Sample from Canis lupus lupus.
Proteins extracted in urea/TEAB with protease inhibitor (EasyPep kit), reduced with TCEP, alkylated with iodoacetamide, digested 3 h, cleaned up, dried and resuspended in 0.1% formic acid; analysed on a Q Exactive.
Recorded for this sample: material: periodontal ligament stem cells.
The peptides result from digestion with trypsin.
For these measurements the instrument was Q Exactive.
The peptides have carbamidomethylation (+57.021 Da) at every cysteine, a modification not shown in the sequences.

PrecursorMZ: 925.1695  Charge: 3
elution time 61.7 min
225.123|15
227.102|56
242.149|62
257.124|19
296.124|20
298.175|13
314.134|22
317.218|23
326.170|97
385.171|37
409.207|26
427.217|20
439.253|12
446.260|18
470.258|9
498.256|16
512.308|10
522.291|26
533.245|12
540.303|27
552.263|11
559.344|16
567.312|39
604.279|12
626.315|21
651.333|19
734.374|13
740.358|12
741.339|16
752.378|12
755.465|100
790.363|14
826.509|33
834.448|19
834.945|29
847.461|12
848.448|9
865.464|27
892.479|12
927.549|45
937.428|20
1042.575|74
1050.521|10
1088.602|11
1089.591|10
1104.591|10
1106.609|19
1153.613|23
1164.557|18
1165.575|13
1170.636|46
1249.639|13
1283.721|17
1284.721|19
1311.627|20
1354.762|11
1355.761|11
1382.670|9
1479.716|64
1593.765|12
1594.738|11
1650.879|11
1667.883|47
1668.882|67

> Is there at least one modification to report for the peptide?
No, nothing to report.

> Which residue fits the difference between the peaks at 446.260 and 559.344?
Spacing 113.084 -> leucine or isoleucine (L/I), residue mass 113.084.

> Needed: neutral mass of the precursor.
It is 2772.487 Da, since (m/z − 1.00728) × 3 gives that value.

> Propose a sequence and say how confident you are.
LQPEVPEVTLPSEALQDTAPVLEGLK, probability 98%

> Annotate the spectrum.
b2-NH3 = 225.123; int PE = 227.102; b2 = 242.149; int PSE-H2O = 296.124; int LPS = 298.175; int PSE = 314.134; y3 = 317.218; int PEV = 326.170; int PSEA = 385.171; int PEVT = 427.217; int PVLE = 439.253; y4 = 446.260; int PSEAL = 498.256; int PEVTL = 540.303; int PEVPE = 552.263; y5 = 559.344; b5 = 567.312; int PSEALQ = 626.315; int PEVPEV = 651.333; y7 = 755.465; y8 = 826.509; y16++ = 834.448; y16++ 13C = 834.945; b8 = 892.479; y9 = 927.549; y10 = 1042.575; b10-H2O = 1088.602; b10-NH3 = 1089.591; b10 = 1106.609; y11 = 1170.636; y12 = 1283.721; y12 13C = 1284.721; y13 = 1354.762; y13 13C = 1355.761; y16 = 1667.883; y16 13C = 1668.882